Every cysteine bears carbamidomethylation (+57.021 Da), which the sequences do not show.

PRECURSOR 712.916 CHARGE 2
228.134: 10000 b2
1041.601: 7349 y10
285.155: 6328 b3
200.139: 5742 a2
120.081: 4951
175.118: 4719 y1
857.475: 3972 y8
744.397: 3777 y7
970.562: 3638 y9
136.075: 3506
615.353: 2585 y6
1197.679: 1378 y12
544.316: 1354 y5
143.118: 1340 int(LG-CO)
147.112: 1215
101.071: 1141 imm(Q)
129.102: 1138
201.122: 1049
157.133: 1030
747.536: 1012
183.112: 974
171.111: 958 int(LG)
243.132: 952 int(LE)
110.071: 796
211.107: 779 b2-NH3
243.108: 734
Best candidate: NLGVALLEAGLAQR
Assignment confidence: near certain, 99%
PTMs: none; Chemical formula: C62H109N19O19; Theoretical neutral mass: 1423.8147 Da; Explained intensity: 77%; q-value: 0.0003; Precursor neutral mass: 1423.817 Da

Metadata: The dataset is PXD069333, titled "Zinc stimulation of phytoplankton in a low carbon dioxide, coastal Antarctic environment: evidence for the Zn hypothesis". Shipboard incubation experiments with natural coastal Antarctic phytoplankton communities tested whether zinc, iron and vitamin B12 limit growth. Seawater was amended with iron, zinc, B12, combinations, or the iron chelator desferrioxamine B, and the biomass was analysed by metaproteomics to detect zinc and iron stress proteins. Digestion enzyme: trypsin. Instrument: Orbitrap Fusion.